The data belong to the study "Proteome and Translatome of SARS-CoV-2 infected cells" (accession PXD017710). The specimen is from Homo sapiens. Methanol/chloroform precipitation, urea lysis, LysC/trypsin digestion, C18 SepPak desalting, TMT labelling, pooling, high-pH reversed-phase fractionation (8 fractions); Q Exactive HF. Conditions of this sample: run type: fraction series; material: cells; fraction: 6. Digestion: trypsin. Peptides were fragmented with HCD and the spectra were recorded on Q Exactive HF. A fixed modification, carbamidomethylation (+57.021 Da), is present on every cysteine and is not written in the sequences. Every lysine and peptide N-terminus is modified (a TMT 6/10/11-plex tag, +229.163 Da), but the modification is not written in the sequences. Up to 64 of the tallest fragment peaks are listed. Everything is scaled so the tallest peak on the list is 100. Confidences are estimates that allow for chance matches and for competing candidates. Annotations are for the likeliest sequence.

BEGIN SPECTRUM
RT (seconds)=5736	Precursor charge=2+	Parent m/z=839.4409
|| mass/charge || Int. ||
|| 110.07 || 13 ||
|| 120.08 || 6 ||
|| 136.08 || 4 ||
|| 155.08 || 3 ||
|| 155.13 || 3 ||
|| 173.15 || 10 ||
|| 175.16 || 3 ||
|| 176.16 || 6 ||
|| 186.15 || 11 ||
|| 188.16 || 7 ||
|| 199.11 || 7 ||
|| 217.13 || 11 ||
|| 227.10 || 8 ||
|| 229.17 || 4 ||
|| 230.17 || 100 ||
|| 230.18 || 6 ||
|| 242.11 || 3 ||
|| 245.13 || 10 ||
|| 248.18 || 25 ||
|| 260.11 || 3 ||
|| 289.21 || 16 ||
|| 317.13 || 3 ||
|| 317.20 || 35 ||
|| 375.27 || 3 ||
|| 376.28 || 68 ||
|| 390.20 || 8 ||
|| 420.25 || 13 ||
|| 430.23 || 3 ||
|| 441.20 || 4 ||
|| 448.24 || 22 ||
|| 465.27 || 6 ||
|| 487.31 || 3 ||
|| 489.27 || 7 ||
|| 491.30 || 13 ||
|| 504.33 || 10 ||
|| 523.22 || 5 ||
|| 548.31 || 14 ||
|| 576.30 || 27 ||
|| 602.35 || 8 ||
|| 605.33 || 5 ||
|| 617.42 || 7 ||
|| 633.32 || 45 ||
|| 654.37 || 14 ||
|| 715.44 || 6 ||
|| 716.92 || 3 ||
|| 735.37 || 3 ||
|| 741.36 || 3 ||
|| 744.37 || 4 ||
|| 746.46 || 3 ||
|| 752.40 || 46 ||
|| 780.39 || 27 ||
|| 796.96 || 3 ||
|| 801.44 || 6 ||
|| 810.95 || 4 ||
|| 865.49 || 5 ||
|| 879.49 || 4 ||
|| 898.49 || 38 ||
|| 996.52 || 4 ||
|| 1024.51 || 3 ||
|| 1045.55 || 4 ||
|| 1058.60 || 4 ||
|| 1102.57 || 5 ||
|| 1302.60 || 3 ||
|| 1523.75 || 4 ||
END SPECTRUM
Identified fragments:
y1: 376.28
y2: 491.30
y3: 654.37
y4: 801.44
y5: 898.49
y6: 1045.55
y7: 1102.57
b1: 317.20
b2: 448.24
b3: 576.30
b4: 633.32
b5: 780.39
b7: 1024.51
b9: 1302.60
b2-H2O: 430.23
a1: 289.21
a2: 420.25
a3: 548.31
a4: 605.33
a5: 752.40
a7: 996.52
int. FP-CO: 217.13
int. FP: 245.13
int. MQ: 260.11
int. MQG: 317.13
int. PFYD: 523.22
F immonium: 120.08
Y immonium: 136.08
tag ion: 230.17
Candidate: SMQGFPFYDK
Estimated probability: 0.99
PTMs: only the fixed ones
Elemental formula: C73[13C]8H118N14[15N]2O20S
Monoisotopic mass: 1676.8638 Da
Precursor mass error: +2.0 ppm
Backbone bonds with an ion: 9 of 9
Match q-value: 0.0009
Protein's organism: Homo sapiens
Order not fixed by the main ion series: none